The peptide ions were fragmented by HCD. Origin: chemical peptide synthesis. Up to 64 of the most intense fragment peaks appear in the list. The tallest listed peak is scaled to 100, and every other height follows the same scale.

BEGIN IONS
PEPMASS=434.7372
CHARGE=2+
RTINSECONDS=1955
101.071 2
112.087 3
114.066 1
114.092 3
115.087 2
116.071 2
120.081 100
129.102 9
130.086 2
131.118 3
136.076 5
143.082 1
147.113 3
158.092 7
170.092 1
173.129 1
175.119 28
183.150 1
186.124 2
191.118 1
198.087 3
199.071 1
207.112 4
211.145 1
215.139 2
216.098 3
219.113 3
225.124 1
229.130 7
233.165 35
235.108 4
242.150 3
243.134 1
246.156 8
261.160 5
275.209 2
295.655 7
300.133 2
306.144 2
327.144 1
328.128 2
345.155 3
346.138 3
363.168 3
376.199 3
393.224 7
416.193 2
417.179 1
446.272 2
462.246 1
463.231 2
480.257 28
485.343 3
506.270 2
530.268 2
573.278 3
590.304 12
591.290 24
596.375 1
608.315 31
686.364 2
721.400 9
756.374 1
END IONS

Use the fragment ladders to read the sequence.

Converting the precursor at m/z 434.7372 (2+) to neutral mass gives 867.460 Da.

y ions: C-terminus first, starting mass water plus a proton (19.018):
y1 175.119: +156.101 = R
y2 246.156: +71.037 = A
y3 393.224: +147.068 = F
y4 480.257: +87.033 = S
y5 608.315: +128.058 = Q
y6 721.400: +113.085 = L/I
Step from the final y ion to the whole peptide (MH+): 147.07 = F

Result: FLQSFAR, 867.460 Da (calculated). Telling L from I takes more than these masses.

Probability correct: 0.99
Explained peaks:
  101.071 imm(Q)
  112.087 imm(R-NH3)
  120.081 imm(F)
  158.092 y1-NH3
  175.119 y1
  191.118 int FA-CO
  198.087 int QS-H2O
  207.112 int SF-CO
  216.098 int QS
  219.113 int FA
  229.130 y2-NH3
  233.165 a2
  235.108 int SF
  242.150 int LQ
  246.156 y2
  261.160 b2
  295.655 y5-H2O(2+)
  306.144 int SFA
  345.155 int QSF-H2O
  363.168 int QSF
  376.199 y3-NH3
  393.224 y3
  462.246 y4-H2O
  463.231 y4-NH3
  480.257 y4
  590.304 y5-H2O
  591.290 y5-NH3
  608.315 y5
  721.400 y6